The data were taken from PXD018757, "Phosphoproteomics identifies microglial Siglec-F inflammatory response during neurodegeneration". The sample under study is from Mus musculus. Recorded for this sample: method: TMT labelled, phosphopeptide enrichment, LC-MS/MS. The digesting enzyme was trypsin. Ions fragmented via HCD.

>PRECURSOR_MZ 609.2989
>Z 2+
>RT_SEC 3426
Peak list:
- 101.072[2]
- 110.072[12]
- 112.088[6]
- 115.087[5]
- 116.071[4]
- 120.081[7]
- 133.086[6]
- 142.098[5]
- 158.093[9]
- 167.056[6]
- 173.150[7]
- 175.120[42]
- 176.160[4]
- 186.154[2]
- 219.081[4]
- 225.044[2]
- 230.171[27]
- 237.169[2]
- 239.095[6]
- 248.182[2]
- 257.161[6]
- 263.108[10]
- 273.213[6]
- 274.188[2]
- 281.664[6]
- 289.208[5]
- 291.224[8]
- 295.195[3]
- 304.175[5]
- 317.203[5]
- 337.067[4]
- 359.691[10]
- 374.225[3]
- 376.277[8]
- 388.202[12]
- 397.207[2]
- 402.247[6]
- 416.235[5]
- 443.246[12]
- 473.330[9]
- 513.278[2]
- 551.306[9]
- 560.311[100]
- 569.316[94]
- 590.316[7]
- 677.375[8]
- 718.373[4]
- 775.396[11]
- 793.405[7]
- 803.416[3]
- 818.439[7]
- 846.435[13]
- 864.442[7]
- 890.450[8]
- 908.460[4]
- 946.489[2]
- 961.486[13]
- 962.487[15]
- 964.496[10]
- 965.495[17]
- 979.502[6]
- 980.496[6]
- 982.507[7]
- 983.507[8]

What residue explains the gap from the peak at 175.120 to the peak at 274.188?
Gap 99.068: valine (V), residue mass 99.068.

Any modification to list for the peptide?
Yes. Mods: a TMT 6/10/11-plex tag on the N-terminus and phosphorylation on S3.

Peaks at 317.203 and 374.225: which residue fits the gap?
The step is 57.022; glycine (G) has residue mass 57.021 and matches it.

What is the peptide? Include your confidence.
(+229.16)-SGS(+79.97)FQGAVR
Certainty: 99%
Other contenders: none close

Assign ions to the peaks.
101.072 (immonium Q), 112.088 (immonium R-17), 120.081 (immonium F), 158.093 (y1-17), 175.120 (y1), 230.171 (tag ion), 257.161 (y2-17), 274.188 (y2), 289.208 (a1), 317.203 (b1), 374.225 (b2), 402.247 (y4), 443.246 (b3-98), 513.278 (y5-17), 560.311 (p-98^2+), 590.316 (b4-98), 677.375 (y6), 718.373 (b5-98), 775.396 (b6-98), 803.416 (y8-98), 846.435 (b7-98)

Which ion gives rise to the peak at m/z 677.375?
The ion y6 gives the peak at m/z 677.375; it corresponds to the last 6 residues (FQGAVR), charge 1+.

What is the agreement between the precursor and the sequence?
The calculated m/z comes out at 609.2975, for an error of +2.3 ppm.

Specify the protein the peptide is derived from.
Calcium-transporting ATPase (Atp2b3, A2ALL9), residues 1124 to 1132.